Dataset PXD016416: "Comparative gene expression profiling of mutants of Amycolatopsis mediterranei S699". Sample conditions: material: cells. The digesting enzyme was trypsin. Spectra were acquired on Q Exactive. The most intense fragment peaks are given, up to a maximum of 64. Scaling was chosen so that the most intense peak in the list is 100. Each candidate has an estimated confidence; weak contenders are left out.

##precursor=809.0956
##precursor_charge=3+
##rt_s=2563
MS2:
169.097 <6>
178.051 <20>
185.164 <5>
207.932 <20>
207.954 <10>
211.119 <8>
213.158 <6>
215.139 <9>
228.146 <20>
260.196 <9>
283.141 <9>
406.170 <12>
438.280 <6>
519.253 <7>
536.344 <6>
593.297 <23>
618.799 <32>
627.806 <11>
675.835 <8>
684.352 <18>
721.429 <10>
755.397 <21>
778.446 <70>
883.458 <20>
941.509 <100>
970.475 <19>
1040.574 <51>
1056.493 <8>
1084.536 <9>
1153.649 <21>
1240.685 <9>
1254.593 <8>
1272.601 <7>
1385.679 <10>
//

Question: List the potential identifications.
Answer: {"ARPITSEQSNTSLVYGGQYILK": "very strong"}

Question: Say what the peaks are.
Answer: y8 = 941.51, y7 = 778.45, y9 = 1040.57, b11²⁺ = 593.30, b7 = 755.40, y10 = 1153.65, b8 = 883.46, b2 = 228.15, b13-H2O²⁺ = 684.35, internal YGGQ = 406.17, b12-H2O²⁺ = 627.81, y6 = 721.43, b13 = 1385.68, b10 = 1084.54, y11 = 1240.69, y2 = 260.20, internal IT = 215.14, b12-H2O = 1254.59, b2-NH3 = 211.12, b12 = 1272.60, y4 = 536.34, b4 = 438.28, internal LV = 213.16, internal LV-CO = 185.16

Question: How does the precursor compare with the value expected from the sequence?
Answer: theoretical_mz=809.0956; error=0.0 ppm.